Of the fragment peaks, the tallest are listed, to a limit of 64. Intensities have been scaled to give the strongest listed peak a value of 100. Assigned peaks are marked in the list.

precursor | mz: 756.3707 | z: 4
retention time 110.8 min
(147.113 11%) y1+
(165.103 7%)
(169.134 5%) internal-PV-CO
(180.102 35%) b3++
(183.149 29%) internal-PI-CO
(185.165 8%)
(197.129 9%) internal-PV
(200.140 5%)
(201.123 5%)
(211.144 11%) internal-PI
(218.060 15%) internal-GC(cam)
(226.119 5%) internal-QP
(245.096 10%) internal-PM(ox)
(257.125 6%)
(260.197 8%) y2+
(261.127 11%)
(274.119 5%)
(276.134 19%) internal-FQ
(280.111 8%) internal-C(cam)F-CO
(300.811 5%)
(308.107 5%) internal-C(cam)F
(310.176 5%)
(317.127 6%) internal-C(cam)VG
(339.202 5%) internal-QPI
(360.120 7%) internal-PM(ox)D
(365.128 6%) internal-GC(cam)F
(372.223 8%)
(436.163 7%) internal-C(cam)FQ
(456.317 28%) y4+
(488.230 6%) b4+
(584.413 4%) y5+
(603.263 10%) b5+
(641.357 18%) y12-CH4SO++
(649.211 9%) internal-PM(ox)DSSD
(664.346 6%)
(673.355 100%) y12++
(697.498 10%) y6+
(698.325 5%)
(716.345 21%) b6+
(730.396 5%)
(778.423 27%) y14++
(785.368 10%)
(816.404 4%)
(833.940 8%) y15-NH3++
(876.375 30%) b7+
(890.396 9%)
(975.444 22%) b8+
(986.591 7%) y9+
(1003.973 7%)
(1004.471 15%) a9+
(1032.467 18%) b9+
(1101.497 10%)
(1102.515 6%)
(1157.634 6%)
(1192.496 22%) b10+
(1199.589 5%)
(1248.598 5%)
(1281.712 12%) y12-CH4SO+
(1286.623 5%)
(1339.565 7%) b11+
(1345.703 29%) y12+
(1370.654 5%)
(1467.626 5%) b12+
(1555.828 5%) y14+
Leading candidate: KTEEDLC(cam)VGC(cam)FQPIPM(ox)DSSDLKPVLK - 99%
Modifications: carbamidomethylation on C7, carbamidomethylation on C10 and oxidation on M16; Formula: C130H212N32O44S3; Matched intensity: 80%; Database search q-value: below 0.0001

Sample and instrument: The sample under study is from Rattus norvegicus. Sample details: strain: Sprague-Dawley; material: liver; treatment: none (standard diet alone); dose: 0 mg/kg body weight; medium: standard diet; time: 12 weeks. Protein cleavage by trypsin. Fragmentation: HCD; instrument: Q Exactive.